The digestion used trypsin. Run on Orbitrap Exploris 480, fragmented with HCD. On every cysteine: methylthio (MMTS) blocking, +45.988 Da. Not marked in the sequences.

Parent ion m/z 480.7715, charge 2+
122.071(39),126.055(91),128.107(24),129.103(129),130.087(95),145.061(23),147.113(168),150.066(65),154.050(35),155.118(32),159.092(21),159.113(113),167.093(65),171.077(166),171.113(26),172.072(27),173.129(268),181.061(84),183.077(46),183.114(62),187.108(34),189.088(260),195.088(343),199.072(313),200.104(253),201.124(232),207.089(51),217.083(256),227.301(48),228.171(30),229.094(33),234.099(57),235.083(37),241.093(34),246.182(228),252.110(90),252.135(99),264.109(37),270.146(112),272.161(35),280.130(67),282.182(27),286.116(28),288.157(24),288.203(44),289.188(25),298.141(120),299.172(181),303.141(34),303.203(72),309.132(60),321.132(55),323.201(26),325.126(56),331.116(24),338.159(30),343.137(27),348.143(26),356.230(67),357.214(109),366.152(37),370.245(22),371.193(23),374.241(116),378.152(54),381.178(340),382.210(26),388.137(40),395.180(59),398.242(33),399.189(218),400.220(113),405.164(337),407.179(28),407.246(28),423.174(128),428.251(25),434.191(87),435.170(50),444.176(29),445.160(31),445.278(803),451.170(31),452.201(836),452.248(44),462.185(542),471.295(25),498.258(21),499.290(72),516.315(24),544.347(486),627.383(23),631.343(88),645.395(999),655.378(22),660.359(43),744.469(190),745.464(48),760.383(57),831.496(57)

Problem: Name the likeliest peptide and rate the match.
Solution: ESVTVAQVK, very high

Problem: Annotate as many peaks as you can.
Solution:
ion	m/z
y1-H2O+	129.103
y1-NH3+	130.087
y1+	147.113
a2+	189.088
b2-H2O+	199.072
b2+	217.083
y2-H2O+	228.171
y2+	246.182
int TVA	272.161
a3+	288.157
b3-H2O+	298.141
int VAQ	299.172
y6++	323.201
y3-H2O+	356.230
y3-NH3+	357.214
y3+	374.241
int VAQV	398.242
b4-H2O+	399.189
int TVAQ	400.220
y8-H2O++	407.246
y4-NH3+	428.251
y4+	445.278
b5-H2O+	498.258
y5+	544.347
y6-H2O+	627.383
y6+	645.395
y7+	744.469
y8+	831.496

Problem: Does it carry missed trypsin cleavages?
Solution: Missed sites: 0.

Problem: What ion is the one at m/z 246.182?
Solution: m/z 246.182 is identified as y2+, representing the last 2 residues (VK), charge 1+.

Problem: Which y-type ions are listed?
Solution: y1, y2, y3, y4, y5, y6, y7 and y8.